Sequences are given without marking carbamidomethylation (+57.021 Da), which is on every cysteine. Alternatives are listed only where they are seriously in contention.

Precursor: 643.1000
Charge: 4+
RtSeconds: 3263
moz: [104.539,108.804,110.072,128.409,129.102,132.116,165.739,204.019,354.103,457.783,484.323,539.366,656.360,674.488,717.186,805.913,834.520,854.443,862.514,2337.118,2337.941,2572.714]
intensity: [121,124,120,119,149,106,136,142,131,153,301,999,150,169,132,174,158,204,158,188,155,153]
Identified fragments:
  484.323 y4
  656.360 y6 +GD
  805.913 y14++
  854.443 y15++ +P
  539.366 b5
  862.514 b8 +PPE
  834.520 a8
  110.072 H immonium
Suggested sequence: RLVLGPPEPPFSHVCQVGDPVLR
Chance of being right: 0.60

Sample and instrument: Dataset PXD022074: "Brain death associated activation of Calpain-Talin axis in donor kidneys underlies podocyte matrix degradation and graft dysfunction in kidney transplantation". Organism: Homo sapiens. Conditions of this sample: run type: fraction series; material: kidney cortex biopsy, pooled; fraction: gel slice 19. The protease used was trypsin. MS used: Q Exactive HF.